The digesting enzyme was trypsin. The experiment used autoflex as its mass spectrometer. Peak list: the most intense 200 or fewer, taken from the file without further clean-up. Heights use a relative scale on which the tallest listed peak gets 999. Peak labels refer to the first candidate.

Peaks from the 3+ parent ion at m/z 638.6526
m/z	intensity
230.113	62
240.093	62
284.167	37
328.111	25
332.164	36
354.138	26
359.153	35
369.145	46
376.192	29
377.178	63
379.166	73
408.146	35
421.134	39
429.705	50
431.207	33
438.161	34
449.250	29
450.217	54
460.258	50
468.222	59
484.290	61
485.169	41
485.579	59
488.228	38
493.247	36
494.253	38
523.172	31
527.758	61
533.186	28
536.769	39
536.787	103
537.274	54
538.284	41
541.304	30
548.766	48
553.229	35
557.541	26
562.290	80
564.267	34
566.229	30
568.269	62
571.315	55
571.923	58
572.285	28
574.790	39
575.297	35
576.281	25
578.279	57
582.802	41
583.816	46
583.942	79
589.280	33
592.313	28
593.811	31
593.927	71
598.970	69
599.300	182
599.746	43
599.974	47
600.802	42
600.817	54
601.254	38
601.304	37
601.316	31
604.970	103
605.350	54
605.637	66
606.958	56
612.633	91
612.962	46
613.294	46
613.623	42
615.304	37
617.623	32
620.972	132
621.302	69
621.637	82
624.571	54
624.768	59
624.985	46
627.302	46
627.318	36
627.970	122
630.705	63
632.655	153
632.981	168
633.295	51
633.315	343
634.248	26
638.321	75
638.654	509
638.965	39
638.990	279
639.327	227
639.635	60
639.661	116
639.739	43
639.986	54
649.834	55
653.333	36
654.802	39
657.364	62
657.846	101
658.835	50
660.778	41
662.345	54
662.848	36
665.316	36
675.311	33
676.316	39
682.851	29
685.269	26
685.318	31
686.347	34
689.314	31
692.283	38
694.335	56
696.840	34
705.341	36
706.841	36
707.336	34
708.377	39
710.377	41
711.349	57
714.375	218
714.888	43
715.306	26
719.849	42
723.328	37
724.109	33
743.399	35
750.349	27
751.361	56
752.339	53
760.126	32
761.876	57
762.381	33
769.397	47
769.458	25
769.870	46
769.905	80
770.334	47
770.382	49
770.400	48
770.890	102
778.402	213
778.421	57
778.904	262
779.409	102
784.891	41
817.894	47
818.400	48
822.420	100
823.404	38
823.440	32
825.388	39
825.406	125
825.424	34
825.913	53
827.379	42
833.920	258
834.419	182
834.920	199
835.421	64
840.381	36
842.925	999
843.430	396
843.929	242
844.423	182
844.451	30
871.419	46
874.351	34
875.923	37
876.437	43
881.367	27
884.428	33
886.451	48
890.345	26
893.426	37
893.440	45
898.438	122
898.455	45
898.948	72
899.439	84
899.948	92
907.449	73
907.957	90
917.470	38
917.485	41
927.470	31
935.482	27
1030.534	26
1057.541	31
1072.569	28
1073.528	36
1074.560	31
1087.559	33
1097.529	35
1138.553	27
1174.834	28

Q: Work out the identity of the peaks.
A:
mz,ion
284.167,y2
484.290,y4
571.315,y5
708.377,y6
822.420,y7
1072.569,y9
536.787,y9^2
600.817,y10^2
657.364,y11^2
714.375,y12^2
778.402,y13^2
842.925,y14^2
562.290,y14^3
604.970,y15^3
230.113,b2
359.153,b3
601.254,b5
884.428,b15^2
917.485,y8-18
769.397,y13-18^2
769.905,y13-17^2
833.920,y14-18^2
898.438,y15-17^2
825.388,b7-17
706.841,b12-18^2
875.923,b15-17^2
632.655,prec-18^3
632.981,prec-17^3
638.654,prec^3
493.247,NIQH internal
601.316,y10^2 M+1
633.315,prec-17^3 M+1
638.990,prec^3 M+1
639.327,prec^3 M+2
639.661,prec^3 M+3
770.400,y13-17^2 M+1
778.904,y13^2 M+1
779.409,y13^2 M+2
834.419,y14-18^2 M+1
834.920,y14-18^2 M+2
835.421,y14-18^2 M+3
843.430,y14^2 M+1
843.929,y14^2 M+2
898.948,y15-17^2 M+1

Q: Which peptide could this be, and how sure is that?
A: TQEQNIQHLNHSLSHK
Match confidence: very high